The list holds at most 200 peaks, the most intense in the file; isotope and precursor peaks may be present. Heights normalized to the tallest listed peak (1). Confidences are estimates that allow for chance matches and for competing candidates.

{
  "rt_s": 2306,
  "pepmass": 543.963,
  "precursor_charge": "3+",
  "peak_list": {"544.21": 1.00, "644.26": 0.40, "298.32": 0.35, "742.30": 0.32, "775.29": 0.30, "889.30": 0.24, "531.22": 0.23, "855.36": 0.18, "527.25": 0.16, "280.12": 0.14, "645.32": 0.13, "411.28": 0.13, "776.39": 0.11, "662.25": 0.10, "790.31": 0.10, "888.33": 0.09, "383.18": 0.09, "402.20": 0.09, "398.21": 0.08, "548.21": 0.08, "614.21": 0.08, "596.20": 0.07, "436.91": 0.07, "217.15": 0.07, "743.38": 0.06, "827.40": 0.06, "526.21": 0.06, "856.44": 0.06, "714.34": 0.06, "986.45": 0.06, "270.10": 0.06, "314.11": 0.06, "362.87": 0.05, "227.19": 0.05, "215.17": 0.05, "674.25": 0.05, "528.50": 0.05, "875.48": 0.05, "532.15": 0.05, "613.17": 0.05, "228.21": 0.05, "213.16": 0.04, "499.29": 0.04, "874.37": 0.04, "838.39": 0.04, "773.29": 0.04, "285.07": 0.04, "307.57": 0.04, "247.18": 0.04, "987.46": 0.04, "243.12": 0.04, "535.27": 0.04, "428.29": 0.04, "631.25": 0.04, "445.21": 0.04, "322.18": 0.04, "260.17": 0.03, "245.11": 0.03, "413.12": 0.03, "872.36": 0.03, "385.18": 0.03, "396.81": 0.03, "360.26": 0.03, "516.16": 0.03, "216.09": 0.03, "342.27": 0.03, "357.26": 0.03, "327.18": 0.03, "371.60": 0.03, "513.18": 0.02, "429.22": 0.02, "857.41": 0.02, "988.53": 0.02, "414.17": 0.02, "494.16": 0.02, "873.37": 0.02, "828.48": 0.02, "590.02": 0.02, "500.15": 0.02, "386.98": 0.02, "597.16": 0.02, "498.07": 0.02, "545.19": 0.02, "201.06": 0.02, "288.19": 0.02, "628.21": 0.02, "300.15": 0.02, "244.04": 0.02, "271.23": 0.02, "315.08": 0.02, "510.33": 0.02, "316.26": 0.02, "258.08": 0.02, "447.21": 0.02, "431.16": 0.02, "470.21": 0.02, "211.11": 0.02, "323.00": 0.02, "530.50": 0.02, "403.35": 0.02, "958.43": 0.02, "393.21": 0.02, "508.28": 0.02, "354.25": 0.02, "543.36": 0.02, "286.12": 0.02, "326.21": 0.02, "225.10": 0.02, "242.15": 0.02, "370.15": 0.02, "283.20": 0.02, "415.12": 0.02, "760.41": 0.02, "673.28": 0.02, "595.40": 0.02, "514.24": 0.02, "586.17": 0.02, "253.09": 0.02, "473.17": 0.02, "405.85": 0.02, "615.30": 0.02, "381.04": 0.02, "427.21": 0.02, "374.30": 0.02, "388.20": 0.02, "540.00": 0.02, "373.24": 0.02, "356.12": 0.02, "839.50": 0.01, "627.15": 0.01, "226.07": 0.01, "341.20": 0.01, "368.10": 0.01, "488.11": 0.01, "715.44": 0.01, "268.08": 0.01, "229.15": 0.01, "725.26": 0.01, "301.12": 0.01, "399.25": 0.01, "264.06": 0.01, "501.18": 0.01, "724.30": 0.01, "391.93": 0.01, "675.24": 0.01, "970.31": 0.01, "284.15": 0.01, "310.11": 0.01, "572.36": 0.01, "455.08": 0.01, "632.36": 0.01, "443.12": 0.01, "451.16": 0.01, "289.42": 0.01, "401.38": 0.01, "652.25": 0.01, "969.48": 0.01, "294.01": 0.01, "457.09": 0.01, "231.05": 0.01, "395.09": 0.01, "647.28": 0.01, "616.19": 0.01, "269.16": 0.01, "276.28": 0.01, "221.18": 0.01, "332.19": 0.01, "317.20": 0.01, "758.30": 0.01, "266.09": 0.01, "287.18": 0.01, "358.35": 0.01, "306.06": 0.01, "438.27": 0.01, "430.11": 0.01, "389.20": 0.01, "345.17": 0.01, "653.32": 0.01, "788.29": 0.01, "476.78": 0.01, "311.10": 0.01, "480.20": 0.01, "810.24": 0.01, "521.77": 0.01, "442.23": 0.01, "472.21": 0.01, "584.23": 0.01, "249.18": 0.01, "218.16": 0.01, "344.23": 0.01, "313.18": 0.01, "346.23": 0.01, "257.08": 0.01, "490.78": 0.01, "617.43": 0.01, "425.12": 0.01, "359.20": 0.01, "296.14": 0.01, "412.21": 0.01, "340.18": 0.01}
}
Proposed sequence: RLQESQLMLENLR
Posterior probability: 99%
PTMs: none
Monoisotopic mass: 1628.8668 Da
Bonds covered: 9 of 12
From protein: Alpha-galactosidase (melA, O34645)
Location: 42-54
Precursor neutral mass: 1628.867 Da
Residues the ladder does not order: R1-L2, N11-R13
Identified fragments: {"644.26": "y5", "742.30": "b6", "775.29": "y6", "531.22": "y4", "855.36": "b7", "527.25": "b4", "645.32": "y5 13C", "776.39": "y6 13C", "888.33": "y7", "402.20": "y3", "398.21": "b3", "614.21": "b5", "596.20": "b5-H2O", "743.38": "b6 13C", "856.44": "b7 13C", "986.45": "b8", "270.10": "b2", "532.15": "y4 13C", "307.57": "b5^2+", "987.46": "b8 13C", "428.29": "b7^2+", "445.21": "y7^2+", "385.18": "y3-NH3", "597.16": "b5-H2O 13C", "403.35": "y3 13C", "615.30": "b5 13C", "399.25": "b3 13C"}

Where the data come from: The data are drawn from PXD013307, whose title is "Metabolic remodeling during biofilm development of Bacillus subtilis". Source organism: Bacillus subtilis subsp. subtilis NCIB 3610 = ATCC 6051 = DSM 10. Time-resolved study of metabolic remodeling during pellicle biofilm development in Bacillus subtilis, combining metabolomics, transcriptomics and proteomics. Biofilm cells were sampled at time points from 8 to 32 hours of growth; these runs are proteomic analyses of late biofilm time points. Recorded for this sample: strain: NCIB 3610; material: pellicle biofilm cells; time: 28 h. Proteins were digested with trypsin. Fragmentation: HCD. Fragments were measured at unit resolution, so match them within 0.5 m/z.